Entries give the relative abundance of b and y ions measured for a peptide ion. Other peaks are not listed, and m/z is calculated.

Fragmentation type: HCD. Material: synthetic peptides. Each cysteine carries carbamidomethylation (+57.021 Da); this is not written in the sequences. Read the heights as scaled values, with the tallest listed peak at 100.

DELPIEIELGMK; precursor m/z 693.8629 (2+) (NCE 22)
245.077	57	b2
335.175	2	y3
358.161	28	b3
448.259	2	y4
455.214	2	b4
515.286	100	y9++
568.298	2	b5
571.828	28	y10++
577.301	3	y5
690.385	4	y6
697.340	1	b6
810.424	1	b7
819.428	7	y7
932.512	3	y8
1029.565	82	y9
1142.649	5	y10

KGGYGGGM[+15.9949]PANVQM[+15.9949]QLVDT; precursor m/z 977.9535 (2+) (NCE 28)
120.066	1	y1
186.124	3	b2
235.092	10	y2
243.145	2	b3
334.161	4	y3
406.208	13	b4
447.245	4	y4
463.230	6	b5
503.724	5	b11++
520.251	6	b6
553.258	18	b12++
575.304	7	y5
577.273	10	b7
617.288	22	b13++
690.805	64	b14++
722.339	5	y6
724.308	100	b8
754.835	65	b15++
811.377	79	b16++
821.361	3	b9
850.398	6	y7
860.911	11	b17++
892.398	33	b10
918.424	4	b18++
949.466	1	y8
1006.441	27	b11
1105.510	47	b12
1231.599	9	y11
1233.568	29	b13
1380.604	6	b14

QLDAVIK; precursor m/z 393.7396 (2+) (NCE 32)
147.113	100	y1
242.150	3	b2
260.197	76	y2
357.177	2	b3
359.265	22	y3
428.214	2	b4
430.302	25	y4
545.329	56	y5
658.413	7	y6

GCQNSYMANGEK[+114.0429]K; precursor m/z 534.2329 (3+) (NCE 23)
147.113	14	y1
218.059	52	b2
288.161	8	y4++
345.182	30	y5++
380.701	27	y6++
389.251	9	y2
446.221	31	y7++
547.193	26	b5
571.269	20	y9++
575.315	45	y4
628.290	39	y10++
689.358	67	y5
692.320	100	y11++
710.256	50	b6
760.395	68	y6
841.297	20	b7
891.435	24	y7
912.334	10	b8